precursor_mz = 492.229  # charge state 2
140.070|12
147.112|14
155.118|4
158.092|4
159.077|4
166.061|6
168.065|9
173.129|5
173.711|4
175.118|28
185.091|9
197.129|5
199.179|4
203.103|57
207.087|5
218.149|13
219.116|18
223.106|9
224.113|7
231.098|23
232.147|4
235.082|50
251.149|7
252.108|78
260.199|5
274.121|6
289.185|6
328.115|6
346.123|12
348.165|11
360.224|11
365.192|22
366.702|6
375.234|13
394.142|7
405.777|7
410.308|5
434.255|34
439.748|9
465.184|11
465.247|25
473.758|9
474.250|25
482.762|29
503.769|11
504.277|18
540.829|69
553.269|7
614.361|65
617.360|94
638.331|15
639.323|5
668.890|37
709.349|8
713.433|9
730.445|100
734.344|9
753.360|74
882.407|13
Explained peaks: 147.112 y1 +K | 218.149 y2 +A | 289.185 y3 +A | 360.224 y4 +A | 638.331 y6 +FM | 753.360 y7 +D | 882.407 y8 +E | 231.098 b2 +TE | 346.123 b3 +D | 328.115 b3-H2O | 203.103 a2 | 274.121 internal MAA | 394.142 internal DFM
Likeliest peptide: TEDFMAAAK
Posterior probability: 99%
Also possible: none
Modifications: none
Formula: C42H66N10O15S
Theoretical neutral mass: 982.4430 Da
Cleavages seen: 7 of 8
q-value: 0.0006
Precursor neutral mass: 982.443 Da
Another precursor seems to contribute: NHLIESLR (2+), giving 175.118 y1 | 252.108 b2 | 365.192 b3 | 375.234 y3 | 504.277 y4 | 617.360 y5 | 730.445 y6

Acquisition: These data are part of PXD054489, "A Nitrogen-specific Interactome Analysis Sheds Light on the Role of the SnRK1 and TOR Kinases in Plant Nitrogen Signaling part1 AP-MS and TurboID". Species of origin: Arabidopsis thaliana. Recorded for this sample: strain: PSB-D cell culture; material: cell suspension culture cells. Proteins were subjected to digestion with trypsin. Acquisition instrument: Q Exactive.